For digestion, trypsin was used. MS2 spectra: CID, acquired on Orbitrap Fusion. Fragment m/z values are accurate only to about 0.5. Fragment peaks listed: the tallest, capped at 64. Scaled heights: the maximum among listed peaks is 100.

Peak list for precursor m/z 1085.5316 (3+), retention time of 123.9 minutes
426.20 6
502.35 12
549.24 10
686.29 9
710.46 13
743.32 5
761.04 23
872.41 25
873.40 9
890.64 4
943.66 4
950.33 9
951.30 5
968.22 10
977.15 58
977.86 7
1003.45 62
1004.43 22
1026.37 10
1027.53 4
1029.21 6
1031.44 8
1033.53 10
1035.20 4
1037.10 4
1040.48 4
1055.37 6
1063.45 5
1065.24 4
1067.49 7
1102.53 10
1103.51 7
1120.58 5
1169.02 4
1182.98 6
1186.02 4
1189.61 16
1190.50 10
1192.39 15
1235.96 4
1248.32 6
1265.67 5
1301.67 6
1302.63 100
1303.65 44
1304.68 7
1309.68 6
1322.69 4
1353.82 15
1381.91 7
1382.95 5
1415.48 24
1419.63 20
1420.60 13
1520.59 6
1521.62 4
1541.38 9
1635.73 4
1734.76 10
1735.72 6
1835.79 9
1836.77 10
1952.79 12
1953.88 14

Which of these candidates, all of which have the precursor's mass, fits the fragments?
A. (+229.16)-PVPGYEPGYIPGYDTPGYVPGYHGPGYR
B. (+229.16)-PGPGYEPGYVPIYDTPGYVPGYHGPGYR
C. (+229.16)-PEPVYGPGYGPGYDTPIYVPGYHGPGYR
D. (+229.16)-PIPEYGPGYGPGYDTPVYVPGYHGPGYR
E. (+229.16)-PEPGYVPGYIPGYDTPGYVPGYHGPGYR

Answer: A
b and y ions matched to peaks: 27 for A, 16 for B, 14 for C, 10 for D and 24 for E.

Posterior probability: 99%
Labelled peaks: 549.24 is y5, 686.29 is y6 +H, 1003.45 is y9 +PGY, 502.35 is y9++, 1102.53 is y10 +V, 1265.67 is y11 +Y, 1322.69 is y12 +G, 1419.63 is y13 +P, 710.46 is y13++, 1520.59 is y14 +T, 761.04 is y14++, 1635.73 is y15 +D, 1952.79 is y18 +PGY, 977.15 is y18++, 1033.53 is y19++ +I, 1192.39 is y22++ +PGY, 1415.48 is y26++, 426.20 is b2 +(+229.16)-PV, 743.32 is b5 +PGY, 872.41 is b6 +E, 1026.37 is b8 +PG, 1189.61 is b9 +Y, 1302.63 is b10 +I, 1734.76 is b14, 1835.79 is b15 +T, 1353.82 is b23++, 1182.98 is y22-H2O++, 873.40 is b6 isotope, 1004.43 is y9 isotope, 1027.53 is b8 isotope, 1103.51 is y10 isotope, 1190.50 is b9 isotope, 1303.65 is b10 isotope, 1420.60 is y13 isotope, 1521.62 is y14 isotope, 1735.72 is b14 isotope, 1836.77 is b15 isotope, 1953.88 is y18 isotope